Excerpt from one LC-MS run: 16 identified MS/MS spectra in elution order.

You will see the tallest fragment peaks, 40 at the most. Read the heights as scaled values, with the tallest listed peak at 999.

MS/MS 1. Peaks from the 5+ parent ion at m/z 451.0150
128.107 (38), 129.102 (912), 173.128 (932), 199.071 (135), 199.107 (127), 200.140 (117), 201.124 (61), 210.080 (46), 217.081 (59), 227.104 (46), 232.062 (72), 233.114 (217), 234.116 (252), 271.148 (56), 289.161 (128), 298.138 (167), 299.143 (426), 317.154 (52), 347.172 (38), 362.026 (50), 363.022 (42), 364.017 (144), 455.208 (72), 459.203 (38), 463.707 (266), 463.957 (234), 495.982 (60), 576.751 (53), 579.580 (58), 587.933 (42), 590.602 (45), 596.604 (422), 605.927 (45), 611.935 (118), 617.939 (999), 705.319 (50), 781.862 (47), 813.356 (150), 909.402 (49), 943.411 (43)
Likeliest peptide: SLAKPETDKEQDSEM(ox)EKGGR (prob. 0.90)
Chemical formula: C90H151N27O38S; Calculated monoisotopic mass: 2250.0434 Da
Ions assigned: {"a2": 173.128, "b2": 201.124, "y3": 289.161, "y6^2+": 347.172, "y8^2+": 455.208, "y10^2+": 576.751, "y16^3+": 617.939, "y12^2+": 705.319, "y14^2+": 813.356, "y8": 909.402}

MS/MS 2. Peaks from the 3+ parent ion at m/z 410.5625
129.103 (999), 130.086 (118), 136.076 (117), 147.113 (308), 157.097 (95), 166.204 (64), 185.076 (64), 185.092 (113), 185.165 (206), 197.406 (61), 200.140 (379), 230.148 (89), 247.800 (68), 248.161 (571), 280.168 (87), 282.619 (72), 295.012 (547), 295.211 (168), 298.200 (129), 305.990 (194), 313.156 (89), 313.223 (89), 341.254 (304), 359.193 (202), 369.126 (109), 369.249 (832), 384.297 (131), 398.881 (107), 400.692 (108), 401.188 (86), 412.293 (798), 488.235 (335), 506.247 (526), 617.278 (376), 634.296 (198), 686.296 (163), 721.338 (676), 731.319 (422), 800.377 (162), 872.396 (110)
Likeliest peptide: AKLVPSQEETK (prob. 0.99)
Chemical formula: C53H92N14O19; Calculated monoisotopic mass: 1228.6663 Da
Ions assigned: {"y1-18": 129.103, "y1-17": 130.086, "y1": 147.113, "int PS-28": 157.097, "int PS": 185.092, "b2": 200.140, "y2-18": 230.148, "y2": 248.161, "b3-18": 295.211, "b3": 313.223, "int KLV": 341.254, "y3-18": 359.193, "a4": 384.297, "y7-18^2+": 400.692, "y7-17^2+": 401.188, "b4": 412.293, "y4-18": 488.235, "y4": 506.247, "y5-17": 617.278, "y6": 721.338, "y7-18": 800.377}

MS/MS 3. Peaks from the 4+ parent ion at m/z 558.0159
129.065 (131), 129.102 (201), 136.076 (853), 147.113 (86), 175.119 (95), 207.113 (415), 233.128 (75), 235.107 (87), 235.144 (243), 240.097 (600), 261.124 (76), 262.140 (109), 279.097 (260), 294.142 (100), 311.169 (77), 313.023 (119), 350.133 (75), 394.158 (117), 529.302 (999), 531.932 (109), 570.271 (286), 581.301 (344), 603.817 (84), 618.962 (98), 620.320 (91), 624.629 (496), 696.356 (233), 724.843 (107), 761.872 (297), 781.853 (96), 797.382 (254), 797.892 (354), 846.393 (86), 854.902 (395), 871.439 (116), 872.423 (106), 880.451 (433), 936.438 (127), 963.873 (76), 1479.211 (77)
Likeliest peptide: EQVYDAMGEKEEAKKTEDK as its M+1 isotope (prob. 0.90)
Chemical formula: C93H150N24O37S; Calculated monoisotopic mass: 2227.0314 Da
Ions assigned: {"y1-18": 129.102, "imm. Y": 136.076, "y1": 147.113, "b2-18": 240.097, "y2": 262.140, "int YD": 279.097, "int YDA": 350.133, "y14^3+": 531.932, "y15^3+": 570.271, "y5": 620.320, "y16^3+": 624.629, "y12^2+": 696.356, "y13^2+": 761.872, "y14^2+": 797.382, "y15-17^2+": 846.393, "y15^2+": 854.902, "y16^2+": 936.438}

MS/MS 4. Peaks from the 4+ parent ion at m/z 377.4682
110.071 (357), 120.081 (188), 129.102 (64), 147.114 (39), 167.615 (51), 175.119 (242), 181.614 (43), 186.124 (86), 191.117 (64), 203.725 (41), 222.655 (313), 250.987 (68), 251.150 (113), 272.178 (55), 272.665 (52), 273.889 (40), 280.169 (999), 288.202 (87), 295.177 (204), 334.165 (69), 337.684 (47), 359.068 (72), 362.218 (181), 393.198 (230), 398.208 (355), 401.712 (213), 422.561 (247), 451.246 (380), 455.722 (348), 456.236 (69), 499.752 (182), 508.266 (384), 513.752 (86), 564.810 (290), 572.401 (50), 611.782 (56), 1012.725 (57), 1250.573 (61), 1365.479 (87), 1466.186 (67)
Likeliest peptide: KLHLNVQDDRLR (prob. 0.99)
Chemical formula: C64H111N23O19; Calculated monoisotopic mass: 1505.8427 Da
Ions assigned: {"imm. H": 110.071, "y1": 175.119, "b3-17^2+": 181.614, "y3^2+": 222.655, "int LH": 251.150, "y4^2+": 280.169, "y2": 288.202, "b5-17^2+": 295.177, "y5^2+": 337.684, "b3-17": 362.218, "y6-17^2+": 393.198, "y6^2+": 401.712, "y10^3+": 422.561, "y7^2+": 451.246, "y8-17^2+": 499.752, "y8^2+": 508.266, "y9^2+": 564.810}

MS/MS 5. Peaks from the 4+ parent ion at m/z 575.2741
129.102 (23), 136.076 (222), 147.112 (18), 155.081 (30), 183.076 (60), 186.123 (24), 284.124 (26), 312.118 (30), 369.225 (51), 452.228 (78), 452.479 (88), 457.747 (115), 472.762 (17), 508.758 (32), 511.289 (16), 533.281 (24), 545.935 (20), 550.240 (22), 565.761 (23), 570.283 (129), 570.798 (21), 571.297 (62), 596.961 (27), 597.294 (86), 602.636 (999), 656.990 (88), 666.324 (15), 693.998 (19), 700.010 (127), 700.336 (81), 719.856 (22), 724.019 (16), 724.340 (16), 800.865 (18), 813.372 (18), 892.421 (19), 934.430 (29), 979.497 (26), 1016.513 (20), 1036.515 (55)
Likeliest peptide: EAEYPGPEREPEYPREPPR (prob. 0.90)
Chemical formula: C101H148N28O34; Calculated monoisotopic mass: 2297.0713 Da
Ions assigned: {"imm. Y": 136.076, "int PG": 155.081, "b2-18": 183.076, "int GPE": 284.124, "b3-18": 312.118, "y3": 369.225, "y7^2+": 457.747, "y14^3+": 570.283, "y9^2+": 570.798, "y15^3+": 602.636, "y16^3+": 656.990, "int PGPERE": 666.324, "y17^3+": 700.010}

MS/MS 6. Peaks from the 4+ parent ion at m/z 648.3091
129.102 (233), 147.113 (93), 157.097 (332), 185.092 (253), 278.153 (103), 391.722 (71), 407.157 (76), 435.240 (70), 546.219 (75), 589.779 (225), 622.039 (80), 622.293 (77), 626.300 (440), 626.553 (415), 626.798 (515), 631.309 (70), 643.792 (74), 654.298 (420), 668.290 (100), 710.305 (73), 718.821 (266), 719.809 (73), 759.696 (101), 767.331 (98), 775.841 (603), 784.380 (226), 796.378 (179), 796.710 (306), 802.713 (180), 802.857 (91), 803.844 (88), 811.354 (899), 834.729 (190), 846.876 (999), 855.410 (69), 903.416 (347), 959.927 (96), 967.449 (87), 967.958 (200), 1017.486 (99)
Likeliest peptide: SPEDKVQIAANEETQEREEQMK as its M+1 isotope (prob. 0.90)
Chemical formula: C105H173N31O43S; Calculated monoisotopic mass: 2588.2024 Da
Ions assigned: {"y1-18": 129.102, "y1": 147.113, "a2": 157.097, "b2": 185.092, "y2": 278.153, "y9^2+": 589.779, "y21^4+": 626.300, "y21^4+ isotope": 626.553, "y10^2+": 654.298, "y11-17^2+": 710.305, "y11^2+": 718.821, "y12-17^2+": 767.331, "y12^2+": 775.841, "b7": 784.380, "y13^2+": 811.354, "y21^3+": 834.729, "y14^2+": 846.876, "y15^2+": 903.416, "y16^2+": 967.449, "y16^2+ isotope": 967.958}

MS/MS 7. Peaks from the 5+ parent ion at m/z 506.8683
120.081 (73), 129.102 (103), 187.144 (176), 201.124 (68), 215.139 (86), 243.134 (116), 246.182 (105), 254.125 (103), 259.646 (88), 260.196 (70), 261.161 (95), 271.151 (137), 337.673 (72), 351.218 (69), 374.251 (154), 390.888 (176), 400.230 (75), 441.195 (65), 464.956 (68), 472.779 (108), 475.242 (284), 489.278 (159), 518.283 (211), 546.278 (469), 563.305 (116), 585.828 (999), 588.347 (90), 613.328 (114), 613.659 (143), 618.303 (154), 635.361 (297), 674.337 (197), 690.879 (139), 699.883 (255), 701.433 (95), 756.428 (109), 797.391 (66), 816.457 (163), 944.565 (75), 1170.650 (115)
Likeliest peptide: NRFGAQQDTIEVPEKDLVDKAR as its M+1 isotope (prob. 0.90)
Chemical formula: C108H177N33O37; Calculated monoisotopic mass: 2528.2983 Da
Ions assigned: {"imm. F": 120.081, "int TI-28": 187.144, "int TI": 215.139, "int IE": 243.134, "b2-17": 254.125, "b2": 271.151, "b6^2+": 337.673, "y6^2+": 351.218, "y3": 374.251, "y10^3+": 390.888, "y8^2+": 472.779, "b4": 475.242, "y4": 489.278, "a5": 518.283, "b5": 546.278, "y10^2+": 585.828, "y5": 588.347, "y11^2+": 635.361, "b6": 674.337, "y12-18^2+": 690.879, "y12^2+": 699.883, "y6": 701.433, "y13^2+": 756.428, "y7": 816.457, "y10": 1170.650}

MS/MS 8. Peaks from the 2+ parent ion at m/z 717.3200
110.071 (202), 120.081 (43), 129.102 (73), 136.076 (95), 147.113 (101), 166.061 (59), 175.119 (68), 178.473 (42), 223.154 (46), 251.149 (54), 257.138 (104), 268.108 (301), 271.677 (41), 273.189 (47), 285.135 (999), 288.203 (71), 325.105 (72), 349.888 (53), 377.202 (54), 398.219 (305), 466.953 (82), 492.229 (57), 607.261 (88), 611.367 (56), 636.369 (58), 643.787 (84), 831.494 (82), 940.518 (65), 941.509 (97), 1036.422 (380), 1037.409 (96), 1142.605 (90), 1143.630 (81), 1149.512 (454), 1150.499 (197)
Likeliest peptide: FHINWEDN(deam)TEK (prob. 0.99)
Chemical formula: C64H88N16O22; Calculated monoisotopic mass: 1432.6259 Da
Ions assigned: {"imm. H": 110.071, "imm. F": 120.081, "y1-18": 129.102, "y1": 147.113, "int HI-28": 223.154, "int HI": 251.149, "a2": 257.138, "b2": 285.135, "y3": 377.202, "b3": 398.219, "y4": 492.229, "y5": 607.261, "y10^2+": 643.787, "y8": 1036.422, "y9": 1149.512}

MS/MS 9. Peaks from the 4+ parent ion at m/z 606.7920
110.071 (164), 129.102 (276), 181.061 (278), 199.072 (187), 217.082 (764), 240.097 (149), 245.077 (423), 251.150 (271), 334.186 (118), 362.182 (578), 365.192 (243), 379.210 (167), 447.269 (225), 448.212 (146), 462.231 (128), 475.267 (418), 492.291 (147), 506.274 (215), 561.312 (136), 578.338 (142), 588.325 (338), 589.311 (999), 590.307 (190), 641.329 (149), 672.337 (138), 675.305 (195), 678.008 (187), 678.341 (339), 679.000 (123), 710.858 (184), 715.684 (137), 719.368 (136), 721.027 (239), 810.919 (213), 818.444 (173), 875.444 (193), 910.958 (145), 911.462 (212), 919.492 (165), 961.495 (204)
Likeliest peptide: DEEQTAESIKNQMTVKEWEK as its M+1 isotope (prob. 0.90)
Chemical formula: C102H163N27O39S; Calculated monoisotopic mass: 2422.1322 Da
Ions assigned: {"y1-18": 129.102, "a2": 217.082, "b2": 245.077, "y3": 462.231, "y16^3+": 641.329, "y11^2+": 710.858, "y5": 719.368, "y13^2+": 810.919, "y6": 818.444, "y14^2+": 875.444, "y15^2+": 910.958, "y15^2+ isotope": 911.462, "y7": 919.492, "y16^2+": 961.495}

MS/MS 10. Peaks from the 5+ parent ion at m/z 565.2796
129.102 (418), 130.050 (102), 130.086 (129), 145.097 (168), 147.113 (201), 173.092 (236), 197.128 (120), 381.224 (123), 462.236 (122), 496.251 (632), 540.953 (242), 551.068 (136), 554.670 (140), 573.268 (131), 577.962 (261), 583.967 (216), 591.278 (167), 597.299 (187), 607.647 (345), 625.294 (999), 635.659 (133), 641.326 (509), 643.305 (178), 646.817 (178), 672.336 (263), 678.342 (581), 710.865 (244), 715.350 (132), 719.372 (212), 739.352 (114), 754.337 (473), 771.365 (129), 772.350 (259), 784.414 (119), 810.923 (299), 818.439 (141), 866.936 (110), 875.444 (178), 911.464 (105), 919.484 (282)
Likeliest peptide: ELRDEEQTAESIKNQMTVKEWEK as its M+1 isotope (prob. 0.90)
Chemical formula: C119H193N33O44S; Calculated monoisotopic mass: 2820.3600 Da
Ions assigned: {"y1-18": 129.102, "y1-17": 130.086, "int TA-28": 145.097, "y1": 147.113, "int TA": 173.092, "b3-18": 381.224, "y3": 462.236, "b4-18": 496.251, "y13^3+": 540.953, "y4-18": 573.268, "y14^3+": 583.967, "y4": 591.278, "y15^3+": 607.647, "b5-18": 625.294, "y16^3+": 641.326, "b5": 643.305, "y10^2+": 646.817, "y11^2+": 710.865, "y5": 719.372, "b6-18": 754.337, "b6": 772.350, "y13^2+": 810.923, "y6": 818.439, "y14-17^2+": 866.936, "y14^2+": 875.444, "y7": 919.484}

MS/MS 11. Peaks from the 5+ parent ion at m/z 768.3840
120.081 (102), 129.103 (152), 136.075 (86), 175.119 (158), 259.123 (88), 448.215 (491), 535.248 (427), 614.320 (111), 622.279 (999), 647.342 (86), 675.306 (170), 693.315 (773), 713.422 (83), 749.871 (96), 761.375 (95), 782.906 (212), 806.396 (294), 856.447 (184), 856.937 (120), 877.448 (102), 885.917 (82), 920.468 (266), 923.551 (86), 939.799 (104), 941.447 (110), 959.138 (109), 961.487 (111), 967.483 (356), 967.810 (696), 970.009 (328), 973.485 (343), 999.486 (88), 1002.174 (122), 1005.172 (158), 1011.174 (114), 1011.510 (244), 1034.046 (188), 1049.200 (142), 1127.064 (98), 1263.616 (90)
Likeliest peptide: LKLHSFESHKDEIFQVQWSPHNETILASSGTDR as its M+1 isotope (prob. 0.90)
Chemical formula: C170H258N48O54; Calculated monoisotopic mass: 3835.8918 Da
Ions assigned: {"imm. F": 120.081, "y1": 175.119, "y5-18^2+": 259.123, "y4": 448.215, "y5": 535.248, "y6": 622.279, "y7-18": 675.306, "y7": 693.315, "b13^2+": 782.906, "y8": 806.396, "b14^2+": 856.447, "y16^2+": 885.917, "b15^2+": 920.468, "b23^3+": 939.799, "y17-17^2+": 941.447, "b16-17^2+": 961.487, "b16^2+": 970.009, "b24^3+": 973.485, "y18^2+": 999.486, "b25^3+": 1011.174, "b25^3+ isotope": 1011.510, "b17^2+": 1034.046, "b18^2+": 1127.064, "y12": 1263.616}

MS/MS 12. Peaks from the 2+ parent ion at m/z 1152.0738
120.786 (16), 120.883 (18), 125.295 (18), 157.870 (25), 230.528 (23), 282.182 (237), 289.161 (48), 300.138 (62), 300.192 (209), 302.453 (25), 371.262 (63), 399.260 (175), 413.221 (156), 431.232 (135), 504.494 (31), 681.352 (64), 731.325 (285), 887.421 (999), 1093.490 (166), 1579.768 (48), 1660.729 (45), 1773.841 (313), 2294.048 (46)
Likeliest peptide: VSLVMPPSTQAVSFQPETDNR (prob. 0.90)
Chemical formula: C99H159N27O34S; Calculated monoisotopic mass: 2302.1263 Da
Ions assigned: {"b3-18": 282.182, "y2": 289.161, "b3": 300.192, "a4": 371.262, "b4": 399.260, "int SLVM": 431.232, "y6": 731.325, "y16^2+": 887.421, "y9": 1093.490, "y16": 1773.841}

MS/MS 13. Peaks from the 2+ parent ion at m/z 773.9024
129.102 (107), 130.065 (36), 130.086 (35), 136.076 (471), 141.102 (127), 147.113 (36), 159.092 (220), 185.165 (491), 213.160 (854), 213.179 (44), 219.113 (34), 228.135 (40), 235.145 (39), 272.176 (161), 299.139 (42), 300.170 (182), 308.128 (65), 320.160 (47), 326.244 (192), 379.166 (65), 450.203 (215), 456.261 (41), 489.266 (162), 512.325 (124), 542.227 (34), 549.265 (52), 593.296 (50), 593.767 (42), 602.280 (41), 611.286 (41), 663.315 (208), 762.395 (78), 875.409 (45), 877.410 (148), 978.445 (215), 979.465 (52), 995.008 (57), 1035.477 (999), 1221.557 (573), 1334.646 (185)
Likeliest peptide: LVIWGTDVN(deam)VAAC(cam)K (prob. 0.99)
Chemical formula: C69H111N17O21S; Calculated monoisotopic mass: 1545.7861 Da
Ions assigned: {"y1-18": 129.102, "y1-17": 130.086, "y1": 147.113, "imm. W": 159.092, "a2": 185.165, "b2": 213.160, "int IW-28": 272.176, "int IW": 300.170, "b3": 326.244, "int VIWG": 456.261, "b4": 512.325, "y11-18^2+": 602.280, "y11^2+": 611.286, "y6": 663.315, "y8": 877.410, "y9": 978.445, "y10": 1035.477, "y11": 1221.557, "y12": 1334.646}

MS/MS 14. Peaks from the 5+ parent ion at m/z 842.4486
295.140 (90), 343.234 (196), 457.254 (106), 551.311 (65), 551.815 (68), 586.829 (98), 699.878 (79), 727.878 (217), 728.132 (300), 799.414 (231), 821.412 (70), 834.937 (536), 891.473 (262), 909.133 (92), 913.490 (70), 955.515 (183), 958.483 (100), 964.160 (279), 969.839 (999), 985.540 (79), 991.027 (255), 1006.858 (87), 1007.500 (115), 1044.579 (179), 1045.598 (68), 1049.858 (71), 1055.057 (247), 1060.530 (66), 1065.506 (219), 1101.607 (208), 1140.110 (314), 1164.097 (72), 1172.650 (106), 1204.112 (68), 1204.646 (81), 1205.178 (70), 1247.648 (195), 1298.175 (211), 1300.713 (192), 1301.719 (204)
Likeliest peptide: KITPTTTTSLGAQPSQTSQGLQAQLAQAFFHNQPPSLRR as its M+1 isotope (prob. 0.90)
Chemical formula: C183H296N56O58; Calculated monoisotopic mass: 4206.1934 Da
Ions assigned: {"b3": 343.234, "b9-18^2+": 457.254, "b11^2+": 551.311, "b11^2+ isotope": 551.815, "b12^2+": 586.829, "y11^2+": 699.878, "y13^2+": 799.414, "y14^2+": 834.937, "y15^2+": 891.473, "b9-18": 913.490, "y16^2+": 955.515, "y26^3+": 969.839, "y17^2+": 991.027, "b10": 1044.579, "y18^2+": 1055.057, "b11": 1101.607, "y20^2+": 1140.110, "b12": 1172.650, "y22^2+": 1247.648, "y23^2+": 1298.175, "b13": 1300.713, "b13 isotope": 1301.719}

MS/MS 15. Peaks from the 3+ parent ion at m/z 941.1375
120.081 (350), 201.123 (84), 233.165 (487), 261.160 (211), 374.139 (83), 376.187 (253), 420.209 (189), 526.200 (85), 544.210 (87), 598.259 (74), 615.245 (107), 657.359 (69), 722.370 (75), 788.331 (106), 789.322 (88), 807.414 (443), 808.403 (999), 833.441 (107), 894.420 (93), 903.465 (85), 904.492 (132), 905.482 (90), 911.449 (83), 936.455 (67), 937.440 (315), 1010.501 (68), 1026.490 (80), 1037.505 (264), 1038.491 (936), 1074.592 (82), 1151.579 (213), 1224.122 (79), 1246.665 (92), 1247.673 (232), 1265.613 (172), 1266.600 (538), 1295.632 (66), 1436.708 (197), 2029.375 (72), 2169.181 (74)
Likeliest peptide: FIDPLAKEEENVGIDITEPLYMQ(deam)R (prob. 0.90)
Chemical formula: C126H197N29O42S; Calculated monoisotopic mass: 2820.3892 Da
Ions assigned: {"imm. F": 120.081, "a2": 233.165, "b2": 261.160, "b3": 376.187, "y4": 598.259, "b6": 657.359, "y6": 808.403, "y7": 937.440, "y8": 1038.491, "y9": 1151.579, "y10": 1266.600, "y12": 1436.708}

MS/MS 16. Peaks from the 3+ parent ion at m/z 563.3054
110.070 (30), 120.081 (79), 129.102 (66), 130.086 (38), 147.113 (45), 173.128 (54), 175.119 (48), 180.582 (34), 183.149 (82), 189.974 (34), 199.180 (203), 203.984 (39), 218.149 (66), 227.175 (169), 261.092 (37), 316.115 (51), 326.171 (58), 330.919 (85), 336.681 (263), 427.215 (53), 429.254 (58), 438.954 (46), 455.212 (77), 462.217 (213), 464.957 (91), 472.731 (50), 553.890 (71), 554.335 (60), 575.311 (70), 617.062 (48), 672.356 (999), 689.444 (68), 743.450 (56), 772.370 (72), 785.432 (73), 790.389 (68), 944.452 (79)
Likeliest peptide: LIMAMQ(deam)TLIPIDEAK (prob. 0.99)
Chemical formula: C75H130N16O23S2; Calculated monoisotopic mass: 1686.8936 Da
Ions assigned: {"y1-18": 129.102, "y1-17": 130.086, "y1": 147.113, "a2": 199.180, "y2": 218.149, "b2": 227.175, "int MQ(deam)": 261.092, "int DEA": 316.115, "int PID": 326.171, "y6^2+": 336.681, "b4": 429.254, "int PIDE": 455.212, "y4": 462.217, "y5": 575.311, "y6": 672.356, "b7-18": 772.370, "y7": 785.432, "b7": 790.389}

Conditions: The material is from Homo sapiens. Proteins were subjected to digestion with trypsin. Acquired with HCD fragmentation.